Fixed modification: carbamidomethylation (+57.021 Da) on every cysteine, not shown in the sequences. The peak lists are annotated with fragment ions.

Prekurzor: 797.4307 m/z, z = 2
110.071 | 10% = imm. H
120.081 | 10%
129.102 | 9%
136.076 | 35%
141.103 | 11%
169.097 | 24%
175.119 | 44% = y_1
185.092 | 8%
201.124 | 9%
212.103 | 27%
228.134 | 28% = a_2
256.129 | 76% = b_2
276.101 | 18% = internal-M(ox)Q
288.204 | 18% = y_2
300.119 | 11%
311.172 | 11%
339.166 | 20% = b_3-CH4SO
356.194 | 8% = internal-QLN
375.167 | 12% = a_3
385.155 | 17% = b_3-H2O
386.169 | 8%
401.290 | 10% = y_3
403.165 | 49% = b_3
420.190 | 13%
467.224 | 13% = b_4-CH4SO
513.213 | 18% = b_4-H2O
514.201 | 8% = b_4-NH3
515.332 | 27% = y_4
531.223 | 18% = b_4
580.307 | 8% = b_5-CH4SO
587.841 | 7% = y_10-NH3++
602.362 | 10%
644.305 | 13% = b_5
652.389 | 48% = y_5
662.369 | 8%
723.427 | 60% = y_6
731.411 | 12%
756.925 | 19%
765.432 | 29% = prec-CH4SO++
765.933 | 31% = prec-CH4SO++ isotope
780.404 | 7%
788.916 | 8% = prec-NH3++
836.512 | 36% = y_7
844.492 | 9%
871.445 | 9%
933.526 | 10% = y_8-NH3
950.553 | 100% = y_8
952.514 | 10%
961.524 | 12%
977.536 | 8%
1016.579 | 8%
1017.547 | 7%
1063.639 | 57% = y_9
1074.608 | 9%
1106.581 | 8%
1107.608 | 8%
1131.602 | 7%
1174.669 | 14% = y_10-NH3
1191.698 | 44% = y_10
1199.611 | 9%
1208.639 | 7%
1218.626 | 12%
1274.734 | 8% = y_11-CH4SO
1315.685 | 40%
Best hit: (fo)-NLM(ox)QLNLAHNILR (highly likely, 85%)
PTMs: formylation on the N-terminus and oxidation on M3; Calculated mass: 1592.8457 Da; Explained intensity: 69%; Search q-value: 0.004; Neutral mass: 1592.847 Da; Order taken from the database: N1-L2

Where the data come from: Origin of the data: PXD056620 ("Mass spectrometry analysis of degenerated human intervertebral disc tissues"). Material from Homo sapiens was analysed. Sample conditions: material: intervertebral disc; clinical group: degenerative disc disease. The proteins had been digested by trypsin. Fragmentation was carried out by HCD, with Q Exactive HF as the instrument.